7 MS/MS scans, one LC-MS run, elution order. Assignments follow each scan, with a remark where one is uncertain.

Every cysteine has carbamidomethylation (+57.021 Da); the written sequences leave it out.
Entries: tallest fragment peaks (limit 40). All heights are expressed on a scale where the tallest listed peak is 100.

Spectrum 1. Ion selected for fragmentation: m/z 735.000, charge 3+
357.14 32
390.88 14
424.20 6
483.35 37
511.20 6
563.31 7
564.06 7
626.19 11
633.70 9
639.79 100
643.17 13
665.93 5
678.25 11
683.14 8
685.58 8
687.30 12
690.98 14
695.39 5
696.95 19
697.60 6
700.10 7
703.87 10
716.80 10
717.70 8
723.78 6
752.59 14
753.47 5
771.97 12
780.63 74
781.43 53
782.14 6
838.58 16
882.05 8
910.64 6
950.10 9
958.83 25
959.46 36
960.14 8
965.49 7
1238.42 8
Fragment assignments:
mz,ion
390.88,y7^2+
424.20,b5-NH3
483.35,y9^2+
511.20,b6-NH3
626.19,y5
639.79,y19^3+
643.17,b7
696.95,y21^3+
700.10,b8
752.59,y14^2+
771.97,y15-H2O^2+
838.58,y16^2+
882.05,y17^2+
910.64,y18^2+
950.10,y19-H2O^2+ or b20^2+
958.83,y19^2+
965.49,y9
1238.42,b13
Top candidate: DGNPGSDGPP(ox)GRDGQPGHKGER, probability 60% / something else, probability 40%

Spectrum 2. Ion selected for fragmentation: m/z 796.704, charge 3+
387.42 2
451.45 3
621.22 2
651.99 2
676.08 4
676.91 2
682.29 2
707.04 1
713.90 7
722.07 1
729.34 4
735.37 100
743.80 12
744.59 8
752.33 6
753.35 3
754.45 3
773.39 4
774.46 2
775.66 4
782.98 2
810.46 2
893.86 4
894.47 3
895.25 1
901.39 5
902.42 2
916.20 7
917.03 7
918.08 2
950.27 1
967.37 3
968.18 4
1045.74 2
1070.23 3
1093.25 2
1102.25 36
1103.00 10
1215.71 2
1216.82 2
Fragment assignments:
mz,ion
451.45,y9^2+
735.37,y15^2+ or y22^3+
773.39,y7
774.46,y7 isotope
967.37,y19^2+
1045.74,y21^2+
1102.25,y22^2+
Top candidate: GQP(ox)GVM(ox)GFP(ox)GPKGNDGAP(ox)GKNGER, probability 40% / something else, probability 60%

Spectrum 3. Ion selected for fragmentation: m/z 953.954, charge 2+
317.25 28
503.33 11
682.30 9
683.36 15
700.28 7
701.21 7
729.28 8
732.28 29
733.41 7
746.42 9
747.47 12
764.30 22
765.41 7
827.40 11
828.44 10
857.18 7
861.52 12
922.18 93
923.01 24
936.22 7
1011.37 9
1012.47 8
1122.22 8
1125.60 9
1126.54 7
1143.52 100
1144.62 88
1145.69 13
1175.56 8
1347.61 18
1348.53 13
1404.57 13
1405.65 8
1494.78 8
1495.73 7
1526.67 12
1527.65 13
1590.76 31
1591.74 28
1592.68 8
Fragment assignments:
mz,ion
317.25,y3
503.33,y5
732.28,y8
733.41,y8 isotope
746.42,b8-H2O
764.30,b8
765.41,b8 isotope
861.52,y18^2+
1125.60,y12-H2O
1143.52,y12
1144.62,y12 isotope
1175.56,b12
1347.61,y14
1348.53,y14 isotope
1404.57,b15
1405.65,b15 isotope
1494.78,y15
1495.73,y15 isotope
1590.76,b17
1591.74,b17 isotope
Top candidate: GQAGVM(ox)GFP(ox)GP(ox)KGTAGEP(ox)GK, probability 40% / something else, probability 60%

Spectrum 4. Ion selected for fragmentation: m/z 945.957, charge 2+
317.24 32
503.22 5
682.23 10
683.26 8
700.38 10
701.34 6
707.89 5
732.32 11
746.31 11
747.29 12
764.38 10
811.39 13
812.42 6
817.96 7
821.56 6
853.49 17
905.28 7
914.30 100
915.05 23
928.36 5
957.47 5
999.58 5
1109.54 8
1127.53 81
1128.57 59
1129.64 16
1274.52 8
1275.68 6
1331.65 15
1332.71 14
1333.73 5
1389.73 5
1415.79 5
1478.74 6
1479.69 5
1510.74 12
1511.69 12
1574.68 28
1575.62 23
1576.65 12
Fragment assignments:
mz,ion
317.24,y3
503.22,y5
732.32,y8
746.31,b8-H2O
747.29,b8-NH3
764.38,b8
817.96,y17^2+
853.49,y18^2+
957.47,y10
1109.54,y12-H2O
1127.53,y12
1128.57,y12 isotope
1274.52,y13
1275.68,y13 isotope
1331.65,y14
1332.71,y14 isotope
1478.74,y15
1479.69,y15 isotope
1574.68,b17
1575.62,b17 isotope
Top candidate: GQAGVM(ox)GFP(ox)GPKGTAGEP(ox)GK, probability 70% / something else, probability 30%

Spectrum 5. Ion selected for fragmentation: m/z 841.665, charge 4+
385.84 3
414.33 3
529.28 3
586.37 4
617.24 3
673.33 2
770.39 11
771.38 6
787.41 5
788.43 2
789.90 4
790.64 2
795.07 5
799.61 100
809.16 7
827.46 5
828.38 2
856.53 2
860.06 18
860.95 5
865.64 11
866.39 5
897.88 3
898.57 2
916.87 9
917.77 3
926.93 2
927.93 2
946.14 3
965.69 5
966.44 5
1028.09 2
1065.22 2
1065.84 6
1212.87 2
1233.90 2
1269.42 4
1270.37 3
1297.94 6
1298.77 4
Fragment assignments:
mz,ion
385.84,y8^2+
529.28,y5
586.37,y6
617.24,b6
673.33,y7
770.39,y8
771.38,y8 isotope
787.41,b8
788.43,b8 isotope
827.46,y9
828.38,y9 isotope
860.06,y28^3+
865.64,b28^3+
898.57,y10
916.87,y30^3+ or b19-H2O^2+
Top candidate: GLP(ox)GEFGLP(ox)GP(ox)AGPRGERGTP(ox)GESGAAGPSGPIGSR, probability 20% / GLP(ox)GEFGLP(ox)GPAGP(ox)RGERGTP(ox)GESGAAGPSGPIGSR, probability 20% / something else, probability 60%

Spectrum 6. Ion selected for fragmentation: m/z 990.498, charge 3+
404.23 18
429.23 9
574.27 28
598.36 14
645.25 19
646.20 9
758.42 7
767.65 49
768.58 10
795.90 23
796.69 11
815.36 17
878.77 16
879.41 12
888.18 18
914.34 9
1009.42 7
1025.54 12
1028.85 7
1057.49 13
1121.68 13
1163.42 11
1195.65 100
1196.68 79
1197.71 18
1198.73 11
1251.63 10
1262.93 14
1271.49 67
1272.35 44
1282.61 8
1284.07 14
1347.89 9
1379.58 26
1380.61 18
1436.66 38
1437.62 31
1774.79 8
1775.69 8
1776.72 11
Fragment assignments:
mz,ion
404.23,y4
429.23,b5
574.27,y6
598.36,y13^2+
645.25,y7
646.20,y7 isotope
767.65,y17^2+ or b17^2+
795.90,y18^2+
815.36,y9
878.77,b20-H2O^2+
888.18,b20^2+
1025.54,y11
1028.85,y23^2+
1057.49,y24^2+
1121.68,y25^2+
1163.42,b13-NH3 or b26^2+
1195.65,y13
1196.68,y13 isotope
1251.63,b14
1271.49,y28^2+
1282.61,y14
1284.07,b29^2+
1379.58,b15
1380.61,b15 isotope
1436.66,y16 or b16
1774.79,b20
1775.69,b20 isotope
Top candidate: GDAGQP(ox)GEKGPP(ox)GAQGPPGSP(ox)GPLGIAGLTGAR, probability 65% / GDAGQP(ox)GEKGP(ox)PGAQGPPGSP(ox)GPLGIAGLTGAR, probability 5% / something else, probability 30%

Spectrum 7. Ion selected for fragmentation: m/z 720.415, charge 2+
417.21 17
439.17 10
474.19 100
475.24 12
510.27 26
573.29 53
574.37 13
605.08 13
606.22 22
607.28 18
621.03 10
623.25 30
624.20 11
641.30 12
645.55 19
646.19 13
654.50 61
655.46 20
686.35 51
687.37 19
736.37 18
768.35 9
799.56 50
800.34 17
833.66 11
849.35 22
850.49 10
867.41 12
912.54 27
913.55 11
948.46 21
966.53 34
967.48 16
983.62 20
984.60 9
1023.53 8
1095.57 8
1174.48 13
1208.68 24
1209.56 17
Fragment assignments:
mz,ion
417.21,y3
439.17,b5-H2O
474.19,y4
475.24,y4 isotope
510.27,b6-H2O
573.29,y5
574.37,y5 isotope
621.03,y12^2+
623.25,b7-H2O
624.20,b7-H2O isotope
641.30,b7
686.35,y6
687.37,y6 isotope
736.37,b8-H2O
799.56,y7
849.35,b9-H2O
850.49,b9-H2O isotope
867.41,b9
912.54,y8
913.55,y8 isotope
948.46,b10-H2O
966.53,b10
967.48,b10 isotope
983.62,y9
984.60,y9 isotope
1023.53,b11
1095.57,y10-NH3
Top candidate: QAGAQ(deam)ALILVGLER, probability 70% / Q(deam)AGAQALILVGLER, probability 25%

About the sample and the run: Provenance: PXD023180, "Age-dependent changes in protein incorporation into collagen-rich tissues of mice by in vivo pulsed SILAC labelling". Species: Mus musculus. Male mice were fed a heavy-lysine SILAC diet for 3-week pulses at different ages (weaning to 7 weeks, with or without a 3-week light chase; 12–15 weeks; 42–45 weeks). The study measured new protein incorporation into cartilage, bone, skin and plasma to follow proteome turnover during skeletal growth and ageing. Conditions of this sample: treatment: pulsed SILAC heavy lysine diet. Digestion of the proteins employed trypsin. Peptides were fragmented with CID. MS2 resolution: low (0.5 m/z tolerance).